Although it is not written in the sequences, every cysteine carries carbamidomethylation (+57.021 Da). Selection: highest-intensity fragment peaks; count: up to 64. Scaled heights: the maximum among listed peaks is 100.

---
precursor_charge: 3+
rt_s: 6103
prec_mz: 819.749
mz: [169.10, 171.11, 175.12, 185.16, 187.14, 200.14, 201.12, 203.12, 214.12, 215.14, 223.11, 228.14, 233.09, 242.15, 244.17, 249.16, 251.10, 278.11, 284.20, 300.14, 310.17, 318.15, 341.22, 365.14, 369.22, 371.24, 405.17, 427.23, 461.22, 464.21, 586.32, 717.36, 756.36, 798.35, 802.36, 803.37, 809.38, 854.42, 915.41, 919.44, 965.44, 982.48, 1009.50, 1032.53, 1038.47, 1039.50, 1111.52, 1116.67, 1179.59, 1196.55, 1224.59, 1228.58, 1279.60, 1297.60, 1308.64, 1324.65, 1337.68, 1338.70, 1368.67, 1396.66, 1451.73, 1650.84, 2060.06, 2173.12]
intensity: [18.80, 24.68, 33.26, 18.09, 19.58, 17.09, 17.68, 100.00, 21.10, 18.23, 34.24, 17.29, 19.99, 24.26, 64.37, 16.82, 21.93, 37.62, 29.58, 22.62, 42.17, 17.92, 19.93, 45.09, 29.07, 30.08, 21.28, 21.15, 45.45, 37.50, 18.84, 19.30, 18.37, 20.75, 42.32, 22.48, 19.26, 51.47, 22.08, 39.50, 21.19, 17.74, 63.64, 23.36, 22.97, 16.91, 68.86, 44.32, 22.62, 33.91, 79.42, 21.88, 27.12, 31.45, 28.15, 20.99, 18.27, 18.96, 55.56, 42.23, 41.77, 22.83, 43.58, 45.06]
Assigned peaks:
* 203.12 = a2
* 284.20 = internal VLA
* 300.14 = b3-H2O
* 310.17 = y2
* 318.15 = b3
* 341.22 = internal NLL
* 365.14 = internal SYN
* 464.21 = internal SYNV
* 586.32 = y4
* 717.36 = y5
* 854.42 = y6
* 965.44 = y7-NH3
* 982.48 = y7
* 1111.52 = y8
* 1179.59 = y19++
* 1224.59 = y9
* 1337.68 = y10
* 1451.73 = y11
* 1650.84 = y13
Top candidate: VMSYNVLAQNLLEQHMYLYK (99%)
Modifications: none
Intensity explained: 35%
Bond coverage: 12 of 19
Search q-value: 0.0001
Residues the ladder does not order: M2-S3, Y4-L7, A8-Q9, Y17-L18, Y19-K20

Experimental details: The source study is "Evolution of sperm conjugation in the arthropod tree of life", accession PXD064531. Experimental condition: organism: Cuerna striata; material: spermatostyles (pooled from several males); extract: SDS-PAGE gel slice, in-gel tryptic digest; fraction: gel slice 3. The enzyme used for digestion was trypsin. The instrument used was Orbitrap Fusion Lumos.